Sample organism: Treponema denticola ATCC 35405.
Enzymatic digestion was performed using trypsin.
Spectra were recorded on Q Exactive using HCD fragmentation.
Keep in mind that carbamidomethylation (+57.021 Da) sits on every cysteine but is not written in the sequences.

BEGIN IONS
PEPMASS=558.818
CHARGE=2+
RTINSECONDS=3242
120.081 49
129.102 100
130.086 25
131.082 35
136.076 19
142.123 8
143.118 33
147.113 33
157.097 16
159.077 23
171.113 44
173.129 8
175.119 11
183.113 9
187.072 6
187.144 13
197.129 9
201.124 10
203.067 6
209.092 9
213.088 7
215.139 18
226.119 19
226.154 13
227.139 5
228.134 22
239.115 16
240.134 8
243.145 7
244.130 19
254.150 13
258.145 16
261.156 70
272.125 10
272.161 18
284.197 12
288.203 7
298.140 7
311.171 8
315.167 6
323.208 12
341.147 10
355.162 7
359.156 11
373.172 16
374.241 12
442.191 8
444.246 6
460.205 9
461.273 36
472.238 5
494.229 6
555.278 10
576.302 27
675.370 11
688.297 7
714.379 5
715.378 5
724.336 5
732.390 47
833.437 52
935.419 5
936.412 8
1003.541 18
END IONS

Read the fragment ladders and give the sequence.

Since the precursor at m/z 558.818 has charge 2+, its neutral mass is 1115.621 Da.

y ladder from the C-terminus, baseline water + proton = 19.018:
y1 147.113: +128.095 = K
y2 261.156: +114.043 = N
y3 374.241: +113.085 = L/I
y4 461.273: +87.032 = S
y5 576.302: +115.029 = D
y6 675.370: +99.068 = V
y7 732.390: +57.020 = G
y8 833.437: +101.047 = T
y10 1003.541: +170.104 = tentatively A + V, or G + L/I, order unknown
From the final y ion to the whole peptide (MH+): 113.09 = L/I

From the N-terminus, the b series, with one proton (1.007) as its origin:
b2 171.113: +170.106 = tentatively A + V, or G + L/I, order unknown
b3 284.197: +113.084 = L/I

Given the precursor mass, the b ion at 171.113 and the y ion at 1003.541 break bonds that are 57.02 apart: G

The peptide in the match is LGLTGVDSINK, at 1115.619 Da by calculation. The ladders do not distinguish L from I.

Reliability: confident, 99%
Fragment ions:
129.102 → y1-H2O
130.086 → y1-NH3
131.082 → internal TG-CO
143.118 → a2
147.113 → y1
157.097 → internal GV
159.077 → internal TG
171.113 → b2
173.129 → internal SI-CO
183.113 → internal SI-H2O
187.144 → internal LT-CO
197.129 → internal LT-H2O
201.124 → internal SI
203.067 → internal DS
215.139 → internal LT
228.134 → internal IN
240.134 → internal TGV-H2O
243.145 → y2-H2O
244.130 → y2-NH3
254.150 → internal GLT-H2O
258.145 → internal TGV
261.156 → y2
272.125 → internal GVD
272.161 → internal GLT
284.197 → b3
315.167 → internal SIN
359.156 → internal GVDS
373.172 → internal TGVD
374.241 → y3
444.246 → y4-NH3
461.273 → y4
576.302 → y5
675.370 → y6
714.379 → y7-H2O
732.390 → y7
833.437 → y8
1003.541 → y10